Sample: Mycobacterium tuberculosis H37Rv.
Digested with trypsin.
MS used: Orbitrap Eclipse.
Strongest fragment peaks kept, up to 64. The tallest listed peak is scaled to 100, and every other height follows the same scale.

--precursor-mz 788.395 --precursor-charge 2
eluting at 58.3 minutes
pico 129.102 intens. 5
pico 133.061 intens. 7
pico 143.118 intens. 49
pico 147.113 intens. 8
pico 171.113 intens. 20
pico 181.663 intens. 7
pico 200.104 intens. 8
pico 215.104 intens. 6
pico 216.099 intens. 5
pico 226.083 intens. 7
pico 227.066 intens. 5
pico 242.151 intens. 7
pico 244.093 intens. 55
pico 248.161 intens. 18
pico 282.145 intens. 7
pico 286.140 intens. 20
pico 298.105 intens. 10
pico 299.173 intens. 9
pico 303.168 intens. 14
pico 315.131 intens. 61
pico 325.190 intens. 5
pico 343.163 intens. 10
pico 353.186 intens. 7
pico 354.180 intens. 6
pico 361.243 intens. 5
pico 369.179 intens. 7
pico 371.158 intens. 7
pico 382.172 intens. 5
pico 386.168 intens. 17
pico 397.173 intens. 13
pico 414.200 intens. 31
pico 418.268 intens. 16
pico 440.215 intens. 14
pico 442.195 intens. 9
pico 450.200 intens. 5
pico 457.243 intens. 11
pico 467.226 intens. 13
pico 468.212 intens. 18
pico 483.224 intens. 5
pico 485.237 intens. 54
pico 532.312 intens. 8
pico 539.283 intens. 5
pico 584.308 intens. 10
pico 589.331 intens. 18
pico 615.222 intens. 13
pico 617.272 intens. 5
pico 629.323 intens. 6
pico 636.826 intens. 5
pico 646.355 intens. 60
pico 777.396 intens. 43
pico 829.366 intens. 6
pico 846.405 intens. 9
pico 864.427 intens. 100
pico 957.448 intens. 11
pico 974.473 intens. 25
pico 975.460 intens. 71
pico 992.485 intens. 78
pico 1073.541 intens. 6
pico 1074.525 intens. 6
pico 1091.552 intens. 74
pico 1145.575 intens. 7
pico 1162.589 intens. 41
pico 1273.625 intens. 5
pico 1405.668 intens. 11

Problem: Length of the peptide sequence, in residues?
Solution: 16 residues in total.

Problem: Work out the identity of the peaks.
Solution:
  147.113 y1
  248.161 y2
  361.243 y3
  418.268 y4
  532.312 y5
  589.331 y6
  646.355 y7
  777.396 y8
  864.427 y9
  992.485 y10
  1091.552 y11
  1162.589 y12
  1405.668 y14
  171.113 b2
  286.140 b3
  414.200 b4
  485.237 b5
  584.308 b6
  129.102 y1-H2O
  629.323 y7-NH3
  846.405 y9-H2O
  974.473 y10-H2O
  975.460 y10-NH3
  1073.541 y11-H2O
  1074.525 y11-NH3
  1145.575 y12-NH3
  1273.625 y13-NH3
  636.826 y13-H2O^2+
  397.173 b4-NH3
  467.226 b5-H2O
  468.212 b5-NH3
  143.118 a2
  457.243 a5
  200.104 internal QA
  215.104 internal VD
  216.099 internal QS
  244.093 internal DQ
  299.173 internal QAV
  315.131 internal DQA
  343.163 internal VDQ

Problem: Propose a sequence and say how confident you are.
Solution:
#1 AVDQAVQSMGGNGLTK (confident, 99%)

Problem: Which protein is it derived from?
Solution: Acyl-CoA dehydrogenase FadE12 (fadE12, P9WQG3), residues 334 to 349.